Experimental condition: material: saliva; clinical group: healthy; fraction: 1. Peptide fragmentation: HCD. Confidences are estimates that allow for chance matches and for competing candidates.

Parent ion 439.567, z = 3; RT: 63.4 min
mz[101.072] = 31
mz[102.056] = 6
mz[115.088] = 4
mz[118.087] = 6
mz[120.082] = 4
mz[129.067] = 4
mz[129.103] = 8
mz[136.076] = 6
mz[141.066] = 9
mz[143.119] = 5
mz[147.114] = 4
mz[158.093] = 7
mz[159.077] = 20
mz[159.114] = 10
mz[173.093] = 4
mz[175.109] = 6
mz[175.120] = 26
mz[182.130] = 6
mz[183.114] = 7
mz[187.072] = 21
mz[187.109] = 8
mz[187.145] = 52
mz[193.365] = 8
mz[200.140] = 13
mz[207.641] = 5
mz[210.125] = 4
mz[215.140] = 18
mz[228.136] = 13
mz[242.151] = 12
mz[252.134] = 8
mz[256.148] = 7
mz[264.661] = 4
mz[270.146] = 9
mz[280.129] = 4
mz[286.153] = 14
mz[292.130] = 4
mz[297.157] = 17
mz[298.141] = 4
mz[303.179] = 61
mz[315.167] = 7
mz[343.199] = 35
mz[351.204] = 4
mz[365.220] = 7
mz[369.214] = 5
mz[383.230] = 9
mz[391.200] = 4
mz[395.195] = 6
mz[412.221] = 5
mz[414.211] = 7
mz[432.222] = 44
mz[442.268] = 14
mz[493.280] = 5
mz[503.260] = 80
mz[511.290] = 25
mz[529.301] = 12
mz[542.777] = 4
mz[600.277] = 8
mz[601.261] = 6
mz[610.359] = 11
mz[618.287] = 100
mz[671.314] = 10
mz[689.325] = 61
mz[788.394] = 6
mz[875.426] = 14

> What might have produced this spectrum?
TLQVSVADAEQR (almost certain, 99%)

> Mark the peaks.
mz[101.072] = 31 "Q immonium"
mz[102.056] = 6 "E immonium"
mz[115.088] = 4 "?"
mz[118.087] = 6 "?"
mz[120.082] = 4 "?"
mz[129.067] = 4 "?"
mz[129.103] = 8 "?"
mz[136.076] = 6 "?"
mz[141.066] = 9 "?"
mz[143.119] = 5 "?"
mz[147.114] = 4 "?"
mz[158.093] = 7 "y1-NH3"
mz[159.077] = 20 "int AD-CO"
mz[159.114] = 10 "int VS-CO"
mz[173.093] = 4 "?"
mz[175.109] = 6 "?"
mz[175.120] = 26 "y1"
mz[182.130] = 6 "?"
mz[183.114] = 7 "?"
mz[187.072] = 21 "int AD"
mz[187.109] = 8 "int VS"
mz[187.145] = 52 "a2"
mz[193.365] = 8 "?"
mz[200.140] = 13 "int QV-CO"
mz[207.641] = 5 "?"
mz[210.125] = 4 "?"
mz[215.140] = 18 "b2"
mz[228.136] = 13 "int QV"
mz[242.151] = 12 "int LQ"
mz[252.134] = 8 "y4++"
mz[256.148] = 7 "?"
mz[264.661] = 4 "?"
mz[270.146] = 9 "?"
mz[280.129] = 4 "?"
mz[286.153] = 14 "y2-NH3"
mz[292.130] = 4 "?"
mz[297.157] = 17 "int QVS-H2O"
mz[298.141] = 4 "?"
mz[303.179] = 61 "y2"
mz[315.167] = 7 "int QVS"
mz[343.199] = 35 "b3"
mz[351.204] = 4 "?"
mz[365.220] = 7 "?"
mz[369.214] = 5 "?"
mz[383.230] = 9 "?"
mz[391.200] = 4 "?"
mz[395.195] = 6 "?"
mz[412.221] = 5 "?"
mz[414.211] = 7 "y3-H2O"
mz[432.222] = 44 "y3"
mz[442.268] = 14 "b4"
mz[493.280] = 5 "?"
mz[503.260] = 80 "y4"
mz[511.290] = 25 "b5-H2O"
mz[529.301] = 12 "b5"
mz[542.777] = 4 "y10-H2O++"
mz[600.277] = 8 "y5-H2O"
mz[601.261] = 6 "y5-NH3"
mz[610.359] = 11 "b6-H2O"
mz[618.287] = 100 "y5"
mz[671.314] = 10 "y6-H2O"
mz[689.325] = 61 "y6"
mz[788.394] = 6 "y7"
mz[875.426] = 14 "y8"

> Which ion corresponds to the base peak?
Ion: y5. m/z: 618.287. Corresponds to the last 5 residues (DAEQR), charge 1+.

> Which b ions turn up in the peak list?
b2, b3, b4 and b5.